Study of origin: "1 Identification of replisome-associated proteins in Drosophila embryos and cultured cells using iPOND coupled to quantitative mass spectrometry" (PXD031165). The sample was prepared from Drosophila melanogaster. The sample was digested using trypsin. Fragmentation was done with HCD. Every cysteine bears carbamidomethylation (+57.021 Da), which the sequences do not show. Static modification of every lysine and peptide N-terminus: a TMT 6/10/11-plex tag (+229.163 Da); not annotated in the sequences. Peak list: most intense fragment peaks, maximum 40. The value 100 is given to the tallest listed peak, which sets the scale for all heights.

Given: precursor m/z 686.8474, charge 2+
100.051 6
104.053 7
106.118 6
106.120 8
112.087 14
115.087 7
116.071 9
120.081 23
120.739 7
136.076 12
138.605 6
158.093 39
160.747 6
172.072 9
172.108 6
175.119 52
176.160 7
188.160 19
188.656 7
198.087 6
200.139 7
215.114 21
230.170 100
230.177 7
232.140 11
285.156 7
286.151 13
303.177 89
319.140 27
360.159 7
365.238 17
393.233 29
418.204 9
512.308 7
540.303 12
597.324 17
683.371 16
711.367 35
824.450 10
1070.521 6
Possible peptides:
* YFGNLMDAGR (confident)
Calculated monoisotopic mass: 1371.6808 Da; Backbone bonds with an ion: 9 of 9; From protein: Phosphoglucomutase 1 (Pgm1, Q9VUY9); Taxon: Drosophila melanogaster; Stretches of unproven order: none
Identified fragments: M immonium (104.053), R-17 immonium (112.087), F immonium (120.081), Y immonium (136.076), y(1)-17 (158.093), int GN (172.072), y(1) (175.119), y(2)-17 (215.114), whole tag (230.170), y(2) (232.140), int GNL (285.156), y(3)-17 (286.151), y(3) (303.177), int FGN (319.140), int LMD (360.159), a(1) (365.238), b(1) (393.233), y(4) (418.204), a(2) (512.308), b(2) (540.303), b(3) (597.324), a(4) (683.371), b(4) (711.367), b(5) (824.450), b(7) (1070.521)